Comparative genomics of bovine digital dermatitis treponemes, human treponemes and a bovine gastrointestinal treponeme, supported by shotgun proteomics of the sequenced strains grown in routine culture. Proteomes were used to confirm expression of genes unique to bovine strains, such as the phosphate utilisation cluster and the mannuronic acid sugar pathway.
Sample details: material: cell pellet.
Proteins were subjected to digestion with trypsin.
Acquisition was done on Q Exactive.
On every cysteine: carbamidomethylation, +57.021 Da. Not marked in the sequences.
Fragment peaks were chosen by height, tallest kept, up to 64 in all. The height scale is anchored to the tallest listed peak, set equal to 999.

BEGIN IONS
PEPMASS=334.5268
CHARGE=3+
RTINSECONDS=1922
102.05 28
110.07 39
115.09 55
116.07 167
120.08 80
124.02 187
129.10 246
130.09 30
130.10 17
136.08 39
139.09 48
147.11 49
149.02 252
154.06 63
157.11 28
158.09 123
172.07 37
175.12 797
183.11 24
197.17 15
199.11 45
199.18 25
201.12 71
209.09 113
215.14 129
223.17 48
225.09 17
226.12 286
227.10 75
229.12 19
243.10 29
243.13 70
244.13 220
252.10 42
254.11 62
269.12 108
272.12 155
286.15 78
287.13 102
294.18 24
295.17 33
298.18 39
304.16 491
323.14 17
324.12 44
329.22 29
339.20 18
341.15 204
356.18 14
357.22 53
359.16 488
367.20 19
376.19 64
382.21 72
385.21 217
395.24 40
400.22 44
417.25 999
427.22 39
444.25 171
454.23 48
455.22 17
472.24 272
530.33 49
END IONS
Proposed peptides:
#1 DKDILLER (99%)
PTMs: none
Calculated mass: 1000.5553 Da
Precursor error: +3.2 ppm
Intensity explained: 63%
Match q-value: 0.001
Protein: HD-GYP domain-containing protein (HMPREF9195_00955, A0AA87TF75)
Position in protein: 29-36
Observed mass: 1000.559 Da
Order taken from the database: D1-K2
Annotation: {"y3": 417.25, "y1": 175.12, "y2": 304.16, "b3": 359.16, "b2-18": 226.12, "b4": 472.24, "b2": 244.13, "b3-18": 341.15, "a4": 444.25, "internal LE-28": 215.14, "y1-17": 158.09, "y2-18": 286.15, "b2-17": 227.10, "internal DI-28": 201.12, "internal LE": 243.13, "y4": 530.33, "b4-18": 454.23, "y3-17": 400.22, "y1-18": 157.11, "immonium E": 102.05, "internal DI": 229.12, "b4-17": 455.22}